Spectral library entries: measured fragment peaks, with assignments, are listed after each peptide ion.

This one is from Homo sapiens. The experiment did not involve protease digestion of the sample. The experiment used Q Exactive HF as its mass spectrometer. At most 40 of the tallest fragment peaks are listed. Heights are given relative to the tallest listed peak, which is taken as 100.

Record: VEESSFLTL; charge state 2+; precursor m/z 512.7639
    72.082 44 [Imm-V]
    74.061 54 [Imm-T]
    83.692 15
    83.699 6
    86.097 100 [Imm-L/I]
    89.061 12
    101.060 4
    117.055 7
    120.081 18 [Imm-F]
    123.081 6
    130.758 4
    130.768 17
    130.781 7
    131.071 6
    132.102 53 [y1]
    133.086 8
    187.144 11
    201.124 28 [a2]
    203.104 5
    215.139 20 [y2-H2O]
    229.119 22 [b2]
    233.150 68 [y2]
    233.163 4 [internal-FL-CO]
    259.093 5 [internal-EE]
    261.161 5 [internal-FL]
    279.171 5
    304.130 5
    328.115 4 [internal-EES-H2O]
    328.224 8 [y3-H2O]
    346.125 4 [internal-EES]
    358.162 6 [b3]
    435.224 5 [internal-SSFL]
    447.349 5
    523.092 6
    574.254 4
    643.274 5
    649.362 5 [y6-H2O]
    661.286 6 [b6-H2O]
    679.294 6 [b6]
    861.712 5
Confidence in the match: almost certain

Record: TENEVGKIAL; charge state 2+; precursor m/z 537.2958
    83.695 14
    84.045 14 [Imm-E-H2O]
    84.082 19 [Imm-K-NH3]
    86.097 100 [Imm-L/I]
    87.056 12 [Imm-N]
    101.072 6
    102.056 18 [Imm-E]
    118.087 6
    129.103 26
    130.772 15
    132.102 32 [y1]
    140.071 7
    173.093 7
    184.074 11
    203.103 38 [a2]
    203.140 11 [y2]
    215.103 6
    226.083 9
    231.098 28 [b2]
    232.130 6
    233.150 9
    243.134 14
    244.093 14
    280.130 8
    285.192 6 [internal-VGK]
    343.162 9 [internal-NEV]
    370.245 6 [internal-GKIA]
    371.241 15
    501.340 19 [y5]
    528.268 7
    530.277 6
    547.300 15
    600.407 10 [y6]
    601.314 25
    641.362 7
    686.401 9
    714.398 25
    815.446 6
    843.428 17
    957.482 7
Confidence in the match: almost certain

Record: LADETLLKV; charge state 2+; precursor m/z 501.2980
    72.082 15 [Imm-V]
    74.061 6 [Imm-T]
    83.685 3
    83.693 3
    84.082 8 [Imm-K-NH3]
    86.097 100 [Imm-L/I]
    118.087 9 [y1]
    129.103 30
    130.761 5
    157.134 43 [a2]
    185.129 24 [b2]
    185.165 2
    201.124 3
    215.140 2 [internal-TL]
    219.135 14
    242.187 7 [internal-LK]
    245.078 3 [internal-DE]
    246.182 20 [y2]
    300.156 5 [b3]
    326.172 3 [internal-ETL-H2O]
    328.114 4 [internal-DET-H2O]
    344.182 2 [internal-ETL]
    346.125 8 [internal-DET]
    359.266 7 [y3]
    399.152 3
    441.199 11
    457.267 2 [internal-ETLL]
    459.209 8 [internal-DETL]
    472.351 3 [y4]
    512.235 6 [b5-H2O]
    530.246 5 [b5]
    572.293 4
    573.399 6 [y5]
    625.321 3 [b6-H2O]
    643.332 3 [b6]
    684.432 6 [y6-H2O]
    702.440 4 [y6]
    783.498 4
    817.468 24 [y7]
    888.507 14 [y8]
Confidence in the match: almost certain

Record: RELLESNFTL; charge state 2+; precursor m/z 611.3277
    85.029 5
    86.097 31 [Imm-L/I]
    87.045 3
    89.061 5
    102.056 4 [Imm-E]
    120.081 39 [Imm-F]
    129.055 4
    130.737 3
    130.750 3
    130.764 14
    130.775 6
    132.103 12 [y1]
    133.087 5
    136.076 15
    137.368 3
    199.182 9
    215.140 5 [y2-H2O]
    227.176 3
    233.150 16 [y2]
    243.135 3
    249.125 3
    263.056 4
    281.067 3
    295.167 3
    303.087 31
    369.141 17
    399.236 4 [b3]
    408.291 18
    426.300 22
    444.312 100
    512.321 6 [b4]
    523.054 3
    575.354 10
    593.365 18
    641.366 15 [b5]
    728.396 4 [b6]
    792.516 3
    842.439 53 [b7]
    961.515 24 [a8]
    989.502 24 [b8]
Confidence in the match: almost certain

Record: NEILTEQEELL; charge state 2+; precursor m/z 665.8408
    93.165 14
    101.071 15 [Imm-Q]
    102.056 68 [Imm-E]
    120.081 14
    130.747 25
    130.769 74
    130.785 28
    132.102 61 [y1]
    133.086 39
    136.076 20
    177.112 15
    184.074 47
    216.098 27 [a2]
    241.082 22
    243.134 15
    244.093 74 [b2]
    245.186 49 [y2]
    258.108 21
    259.093 17
    269.249 13
    291.713 13
    303.513 16
    357.177 100 [b3]
    387.151 21 [internal-EQE]
    439.476 14
    452.455 13
    470.262 26 [b4]
    488.201 22 [internal-TEQE]
    523.091 28
    571.303 19 [b5]
    572.318 16
    596.213 14
    598.566 14
    682.342 27 [b6-H2O]
    730.175 15
    730.329 17
    821.985 15
    828.408 17 [b7]
    1333.713 25
    1334.385 22
Confidence in the match: almost certain

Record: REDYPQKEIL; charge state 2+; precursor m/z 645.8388
    102.056 6 [Imm-E]
    129.102 44
    130.763 11
    130.778 20
    130.788 9
    132.102 12 [y1]
    136.076 5 [Imm-Y]
    195.113 9
    210.709 6
    210.733 4
    213.124 4
    215.139 11 [internal-EI-CO]
    226.119 4 [internal-PQ]
    232.493 4
    240.135 7
    243.134 7 [internal-EI]
    245.187 6 [y2]
    354.214 5 [internal-PQK]
    371.230 5 [internal-KEI]
    401.178 39 [b3]
    469.312 4
    488.749 5
    502.323 6 [y4]
    539.899 6
    564.242 55 [b4]
    580.794 7
    596.341 8 [internal-PQKEI]
    628.172 9
    661.289 4 [b5]
    721.151 5
    761.353 7 [a6]
    789.353 100 [b6]
    806.380 39
    890.500 9 [y7]
    917.445 35 [b7]
    1027.834 6
    1028.477 27 [b8-H2O]
    1046.486 58 [b8]
    1159.577 27 [b9]
    1333.782 7
Confidence in the match: almost certain